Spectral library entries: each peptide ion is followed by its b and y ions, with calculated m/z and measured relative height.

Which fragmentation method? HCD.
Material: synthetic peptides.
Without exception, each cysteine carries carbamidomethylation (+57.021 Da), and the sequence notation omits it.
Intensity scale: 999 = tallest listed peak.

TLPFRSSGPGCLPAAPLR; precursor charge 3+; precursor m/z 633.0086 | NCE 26
1273.636(50) = b12
1160.552(40) = b11
846.447(20) = b8
841.943(999) = y16^2
793.417(20) = y15^2
737.467(40) = y7
637.322(20) = b12^2
624.383(799) = y6
580.779(50) = b11^2
527.330(50) = y5
526.289(20) = y10^2
456.293(40) = y4
385.256(30) = y3
369.237(30) = y7^2
312.695(360) = y6^2
215.139(160) = b2

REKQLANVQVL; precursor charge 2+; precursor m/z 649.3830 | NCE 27
1067.596(233) = b9
939.537(333) = b8
840.469(133) = b7
726.426(166) = b6
655.389(100) = b5
583.836(899) = b10^2
542.305(67) = b4
534.301(999) = b9^2
470.272(200) = b8^2
414.246(33) = b3
359.229(100) = y3
231.170(133) = y2
132.102(67) = y1

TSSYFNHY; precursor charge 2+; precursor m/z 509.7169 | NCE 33
917.379(210) = y7
830.347(719) = y6
743.315(410) = y5
580.251(639) = y4
433.183(430) = y3
372.161(40) = y5^2
319.140(999) = y2
290.629(30) = y4^2
276.119(30) = b3
189.087(549) = b2
182.081(250) = y1

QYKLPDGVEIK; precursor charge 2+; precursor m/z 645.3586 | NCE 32
1161.651(20) = y10
1030.520(20) = b9
998.588(220) = y9
870.493(290) = y8
802.409(10) = b7
757.409(999) = y7
660.356(40) = y6
572.306(10) = b10^2
545.329(260) = y5
533.308(100) = b4
499.798(30) = y9^2
420.224(20) = b3
389.239(80) = y3
379.208(30) = y7^2
292.129(70) = b2
260.197(210) = y2
147.113(200) = y1

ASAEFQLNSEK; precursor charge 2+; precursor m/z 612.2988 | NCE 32
1152.553(160) = y10
1065.521(350) = y9
994.484(450) = y8
948.442(20) = b9
865.441(999) = y7
861.410(40) = b8
747.367(30) = b7
718.373(579) = y6
590.314(689) = y5
576.780(30) = y10^2
533.264(110) = y9^2
506.225(50) = b5
477.230(470) = y4
433.224(130) = y7^2
363.187(250) = y3
359.156(160) = b4
276.155(40) = y2
230.114(70) = b3
159.076(260) = b2
147.113(250) = y1

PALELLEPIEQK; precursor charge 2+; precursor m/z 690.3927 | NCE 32
1282.725(110) = y11
1211.688(220) = y10
1098.604(260) = y9
969.562(360) = y8
856.477(400) = y7
766.435(230) = b7
743.393(260) = y6
637.392(150) = b6
614.351(999) = y5
524.308(450) = b5
411.224(500) = b4
404.214(210) = y3
282.181(400) = b3
275.171(160) = y2
169.097(809) = b2
147.113(380) = y1

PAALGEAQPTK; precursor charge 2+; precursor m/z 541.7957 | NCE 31
985.531(509) = y10
936.479(40) = b10
914.494(929) = y9
843.457(509) = y8
738.378(110) = b8
730.373(999) = y7
673.352(120) = y6
610.320(70) = b7
544.309(150) = y5
539.282(60) = b6
473.272(60) = y4
410.240(20) = b5
353.218(220) = b4
345.213(529) = y3
248.160(40) = y2
240.134(849) = b3
169.097(699) = b2
147.113(90) = y1

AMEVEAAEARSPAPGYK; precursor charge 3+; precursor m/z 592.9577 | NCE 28
1146.590(20) = y11
946.510(20) = y9
853.414(50) = y16^2
787.894(999) = y15^2
723.373(579) = y14^2
719.372(10) = y7
673.839(539) = y13^2
632.340(10) = y6
609.317(230) = y12^2
573.799(110) = y11^2
538.280(40) = y10^2
473.759(50) = y9^2
464.250(130) = y4
431.196(20) = b4
332.127(150) = b3
310.176(10) = y2
203.085(210) = b2
147.113(20) = y1

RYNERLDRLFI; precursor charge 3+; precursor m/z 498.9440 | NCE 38
947.469(67) = b7
776.466(366) = y6
669.862(400) = y10^2
663.382(433) = y5
588.330(183) = y9^2
563.257(350) = b4
548.355(216) = y4
474.238(999) = b7^2
466.787(150) = y7^2
434.215(316) = b3
416.725(100) = b6^2
360.183(333) = b5^2
320.172(216) = b2
279.170(216) = y2
132.102(450) = y1

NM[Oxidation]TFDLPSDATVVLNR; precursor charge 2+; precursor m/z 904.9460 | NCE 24
1547.806(130) = y14
1446.759(100) = y13
1407.646(20) = b13
1308.578(20) = b12
1299.690(180) = y12
1184.663(140) = y11
1071.579(999) = y10
974.527(30) = y9
887.495(20) = y8
772.468(50) = y7
738.313(160) = b6
701.430(30) = y6
625.229(140) = b5
600.383(20) = y5
536.293(20) = y10^2
510.202(30) = b4
501.314(100) = y4
402.246(90) = y3
363.133(70) = b3
289.162(40) = y2
262.086(190) = b2
175.119(10) = y1

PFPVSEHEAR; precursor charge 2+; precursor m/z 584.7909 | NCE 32
1071.522(50) = y9
924.453(999) = y8
827.401(160) = y7
728.332(420) = y6
641.300(50) = y5
536.265(150) = y9^2
512.258(90) = y4
462.730(699) = y8^2
441.250(10) = b4
414.204(40) = y7^2
364.670(80) = y6^2
246.156(80) = y2
245.128(180) = b2
175.119(70) = y1

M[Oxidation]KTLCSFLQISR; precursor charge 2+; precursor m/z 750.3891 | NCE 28
1238.627(59) = b10
1224.641(999) = y10
1125.543(59) = b9
1123.593(617) = y9
1010.509(676) = y8
997.485(44) = b8
850.478(382) = y7
763.446(103) = y6
737.332(44) = b6
676.871(103) = y11^2
650.300(59) = b5
616.378(132) = y5
563.275(29) = b9^2
503.294(162) = y4
490.269(103) = b4
377.185(250) = b3
375.235(118) = y3
276.138(632) = b2
262.151(162) = y2
175.119(118) = y1

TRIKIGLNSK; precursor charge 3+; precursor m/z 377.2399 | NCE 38
782.525(24) = b7
669.441(120) = b6
631.377(72) = y6
612.419(60) = b5
518.293(602) = y5
499.335(999) = b4
461.272(96) = y4
371.240(193) = b3
348.188(433) = y3
335.224(48) = b6^2
306.713(108) = b5^2
258.156(867) = b2
234.145(602) = y2
147.113(301) = y1